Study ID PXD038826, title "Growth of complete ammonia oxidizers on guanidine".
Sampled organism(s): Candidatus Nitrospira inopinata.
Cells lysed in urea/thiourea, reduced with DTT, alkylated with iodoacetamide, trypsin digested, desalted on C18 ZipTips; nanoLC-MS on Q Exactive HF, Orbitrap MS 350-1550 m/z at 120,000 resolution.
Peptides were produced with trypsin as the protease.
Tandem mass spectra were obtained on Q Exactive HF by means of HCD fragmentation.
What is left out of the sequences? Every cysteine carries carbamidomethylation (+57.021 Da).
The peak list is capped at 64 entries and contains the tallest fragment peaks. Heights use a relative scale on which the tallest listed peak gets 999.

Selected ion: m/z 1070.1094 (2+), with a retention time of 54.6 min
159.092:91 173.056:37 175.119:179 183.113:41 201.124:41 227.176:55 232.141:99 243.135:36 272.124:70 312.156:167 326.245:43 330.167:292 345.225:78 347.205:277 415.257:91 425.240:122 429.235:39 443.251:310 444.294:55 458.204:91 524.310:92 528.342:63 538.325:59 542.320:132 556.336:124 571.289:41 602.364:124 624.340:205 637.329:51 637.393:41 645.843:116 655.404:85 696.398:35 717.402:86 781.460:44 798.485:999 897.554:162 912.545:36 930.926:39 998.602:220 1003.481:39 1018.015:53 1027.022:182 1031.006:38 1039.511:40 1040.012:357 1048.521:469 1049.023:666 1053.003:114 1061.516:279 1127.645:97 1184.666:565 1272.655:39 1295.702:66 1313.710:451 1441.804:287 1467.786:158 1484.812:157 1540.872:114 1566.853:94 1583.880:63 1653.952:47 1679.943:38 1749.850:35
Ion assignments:
mz,ion
175.119,y1
183.113,b2-H2O
201.124,b2
227.176,internal IL
232.141,y2
243.135,internal EI
312.156,b3-H2O
326.245,internal ILV
330.167,b3
345.225,y3
415.257,a4
425.240,b4-H2O
443.251,b4
444.294,y4
528.342,a5
538.325,b5-H2O
556.336,b5
602.364,y6
637.393,b6-H2O
655.404,b6
781.460,y8-NH3
798.485,y8
897.554,y9
998.602,y10
1127.645,y11
1184.666,y12
1295.702,y13-H2O
1313.710,y13
1467.786,y14-NH3
1484.812,y14
1566.853,y15-NH3
1583.880,y15
1679.943,y16-NH3
Assignment: LSEILVK[+43.0058]EGETVPVGTVLGR [90%]
Modified residues: carbamylation on K7
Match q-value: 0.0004
Protein match: Dihydrolipoamide acetyltransferase component of pyruvate dehydrogenase complex (NITINOP_0947, A0A0S4KWC8)
Residues: 56-75
Organism: Candidatus Nitrospira
Residues the ladder does not order: L1-S2, P13-V14, G15-T16